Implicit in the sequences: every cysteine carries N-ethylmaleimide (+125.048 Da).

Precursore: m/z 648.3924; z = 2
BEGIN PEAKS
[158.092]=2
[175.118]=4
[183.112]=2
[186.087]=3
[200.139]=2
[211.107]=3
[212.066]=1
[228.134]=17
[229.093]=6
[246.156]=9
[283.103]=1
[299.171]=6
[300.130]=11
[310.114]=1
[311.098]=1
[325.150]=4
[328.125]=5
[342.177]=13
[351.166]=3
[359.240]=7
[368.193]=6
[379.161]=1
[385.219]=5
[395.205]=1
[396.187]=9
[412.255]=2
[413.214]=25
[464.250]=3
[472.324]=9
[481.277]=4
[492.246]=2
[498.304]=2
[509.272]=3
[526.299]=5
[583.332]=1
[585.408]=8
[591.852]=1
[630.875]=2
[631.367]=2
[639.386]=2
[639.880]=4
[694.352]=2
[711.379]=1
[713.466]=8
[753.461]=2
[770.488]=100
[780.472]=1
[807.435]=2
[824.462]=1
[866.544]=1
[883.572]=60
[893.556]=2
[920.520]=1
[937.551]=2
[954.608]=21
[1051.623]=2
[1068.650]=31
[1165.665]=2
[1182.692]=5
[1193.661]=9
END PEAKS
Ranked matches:
1) INNAIGQILIAR (very strong, 99%)
Cleavages seen: 11 of 11
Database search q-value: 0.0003
Precursor neutral mass: 1294.770 Da
Order not shown by the fragments: none
Explained peaks: y1-NH3+ 158.09 | y1+ 175.12 | int(NA) 186.09 | a2+ 200.14 | b2-NH3+ 211.11 | b2+ 228.13 | int(NN) 229.09 | y2+ 246.16 | int(NAI) 299.17 | int(NNA) 300.13 | b3-NH3+ 325.15 | b3+ 342.18 | y3+ 359.24 | a4+ 385.22 | b4-H2O+ 395.21 | b4-NH3+ 396.19 | int(IGQI) 412.26 | b4+ 413.21 | y4+ 472.32 | a5+ 498.30 | b5-NH3+ 509.27 | b5+ 526.30 | y11-NH3++ 583.33 | y5+ 585.41 | y11++ 591.85 | precursor-H2O++ 639.39 | precursor-NH3++ 639.88 | b7-NH3+ 694.35 | b7+ 711.38 | y6+ 713.47 | y7-NH3+ 753.46 | y7+ 770.49 | b8-NH3+ 807.44 | b8+ 824.46 | y8-NH3+ 866.54 | y8+ 883.57 | b9-NH3+ 920.52 | b9+ 937.55 | y9+ 954.61 | y10-NH3+ 1051.62 | y10+ 1068.65 | y11-NH3+ 1165.67 | y11+ 1182.69

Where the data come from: Organisms in this study: Yarrowia lipolytica and Rhodotorula toruloides. Recorded for this sample: strain: IFO0880; material: cells; method: label-free data-dependent acquisition, Orbitrap Fusion Lumos. Cleaved with trypsin. Fragmentation = HCD.